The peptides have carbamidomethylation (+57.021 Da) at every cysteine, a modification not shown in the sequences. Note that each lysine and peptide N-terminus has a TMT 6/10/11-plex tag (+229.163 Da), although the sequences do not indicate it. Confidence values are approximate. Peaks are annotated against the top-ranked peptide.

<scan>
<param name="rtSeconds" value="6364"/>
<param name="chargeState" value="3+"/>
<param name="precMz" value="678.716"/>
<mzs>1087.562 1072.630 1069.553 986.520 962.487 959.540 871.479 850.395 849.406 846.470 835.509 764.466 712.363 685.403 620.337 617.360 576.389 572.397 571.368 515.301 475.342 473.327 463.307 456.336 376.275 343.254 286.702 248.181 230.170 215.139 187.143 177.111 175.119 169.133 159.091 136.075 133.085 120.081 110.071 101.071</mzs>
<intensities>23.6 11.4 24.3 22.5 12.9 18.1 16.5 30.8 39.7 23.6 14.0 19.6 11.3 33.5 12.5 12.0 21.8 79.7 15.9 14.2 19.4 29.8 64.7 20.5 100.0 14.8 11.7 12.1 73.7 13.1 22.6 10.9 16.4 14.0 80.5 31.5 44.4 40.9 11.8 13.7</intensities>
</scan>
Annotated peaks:
- 175.119: y1 +R
- 617.360: y5
- 846.470: y7 +TQ
- 959.540: y8 +I
- 1072.630: y9 +I
- 620.337: b3 +GWF
- 849.406: b5 +ND
- 962.487: b6 +I
- 101.071: immonium Q
- 120.081: immonium F
- 159.091: immonium W
- 230.170: cleaved tag
First choice: GWFNDIIITQELSIR, 90%
Share of listed intensity explained: 32%
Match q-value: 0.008
From protein: Hepatitis A virus cellular receptor 1 (MGC137099, Q2KII3)
Protein's organism: Bos taurus
Observed mass: 2033.126 Da
Probable second peptide in the scan: LLDNWDTLASTLSK (3+), giving y1 376.275, b2 456.336, y2 463.307, y3 576.389, b4 685.403, y5 764.466, y6 835.509, b5 871.479, b7 1087.562

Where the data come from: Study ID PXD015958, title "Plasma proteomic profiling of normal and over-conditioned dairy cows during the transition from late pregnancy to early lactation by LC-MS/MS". Origin (species): Bos taurus. The study asks how the plasma proteome of dairy cows changes during the transition from late pregnancy to early lactation, and whether it differs between over-conditioned (high body condition score) and normal cows. Plasma from 5 cows per group at days -49, +7 and +21 relative to calving was measured by TMT 10plex quantitative proteomics, with a pooled internal standard in each plex. Recorded for this sample: strain: Holstein; material: blood plasma. The peptides result from digestion with trypsin. MS used: Q Exactive Plus.